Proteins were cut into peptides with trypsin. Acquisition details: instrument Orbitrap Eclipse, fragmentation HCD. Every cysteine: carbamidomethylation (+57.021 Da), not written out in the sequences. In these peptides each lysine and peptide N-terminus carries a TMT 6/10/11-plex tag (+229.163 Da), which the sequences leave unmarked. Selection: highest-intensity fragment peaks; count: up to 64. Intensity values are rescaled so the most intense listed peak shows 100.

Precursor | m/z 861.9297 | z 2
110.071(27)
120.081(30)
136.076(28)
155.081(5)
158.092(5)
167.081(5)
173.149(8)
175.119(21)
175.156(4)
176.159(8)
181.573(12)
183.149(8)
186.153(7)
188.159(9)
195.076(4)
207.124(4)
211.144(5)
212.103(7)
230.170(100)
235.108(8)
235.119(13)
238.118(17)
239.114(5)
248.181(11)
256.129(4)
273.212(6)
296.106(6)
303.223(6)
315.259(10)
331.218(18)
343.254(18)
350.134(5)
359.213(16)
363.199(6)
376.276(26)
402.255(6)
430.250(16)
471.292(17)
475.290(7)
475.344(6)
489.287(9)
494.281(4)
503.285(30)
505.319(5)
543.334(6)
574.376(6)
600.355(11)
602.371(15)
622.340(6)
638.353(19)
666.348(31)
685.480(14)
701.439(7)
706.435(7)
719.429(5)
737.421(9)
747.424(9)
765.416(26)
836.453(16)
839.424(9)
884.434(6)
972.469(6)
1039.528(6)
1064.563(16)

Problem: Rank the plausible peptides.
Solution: TYQFDSFLESTR
Posterior probability: 0.99

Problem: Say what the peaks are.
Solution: 120.081 [imm(F)], 136.076 [imm(Y)], 158.092 [y1-NH3], 175.119 [y1], 230.170 [cleaved tag], 303.223 [a1], 331.218 [b1], 363.199 [y3], 494.281 [b2], 622.340 [b3], 839.424 [y7], 884.434 [b5]